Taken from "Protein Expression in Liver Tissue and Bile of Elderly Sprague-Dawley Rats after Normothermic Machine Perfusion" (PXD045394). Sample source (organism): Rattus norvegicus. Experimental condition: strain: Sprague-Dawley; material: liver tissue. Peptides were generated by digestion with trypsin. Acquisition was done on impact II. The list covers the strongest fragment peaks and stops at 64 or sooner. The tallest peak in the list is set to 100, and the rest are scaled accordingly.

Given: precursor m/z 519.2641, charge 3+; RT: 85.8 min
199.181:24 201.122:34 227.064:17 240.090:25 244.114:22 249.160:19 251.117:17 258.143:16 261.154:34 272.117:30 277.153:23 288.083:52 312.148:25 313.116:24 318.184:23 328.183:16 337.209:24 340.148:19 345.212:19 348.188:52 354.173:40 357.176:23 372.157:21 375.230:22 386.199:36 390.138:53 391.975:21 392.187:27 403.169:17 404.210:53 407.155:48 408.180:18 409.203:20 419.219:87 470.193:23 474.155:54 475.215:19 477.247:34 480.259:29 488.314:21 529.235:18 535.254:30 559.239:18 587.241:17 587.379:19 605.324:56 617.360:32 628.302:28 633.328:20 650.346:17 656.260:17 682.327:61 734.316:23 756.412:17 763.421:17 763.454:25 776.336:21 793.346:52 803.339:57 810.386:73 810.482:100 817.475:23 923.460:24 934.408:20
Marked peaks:
ion	m/z
a2	249.16
y2-NH3	258.14
b2	277.15
int DQL	357.18
y3-H2O	386.20
b3	392.19
y3	404.21
int YDQ	407.16
y4	535.25
b5	633.33
y5	682.33
y6-NH3	793.35
y6	810.39
y7	923.46
Leading candidate: LYDQLLQFMEQK - 99%
Mods: none | Formula: C71H110N16O21S | Intensity explained: 26% | Backbone bonds with an ion: 7 of 11 | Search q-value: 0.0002 | Organism: Rattus norvegicus | Precursor neutral mass: 1554.770 Da | Order taken from the database: L1-Y2, Q4-L5, E10-K12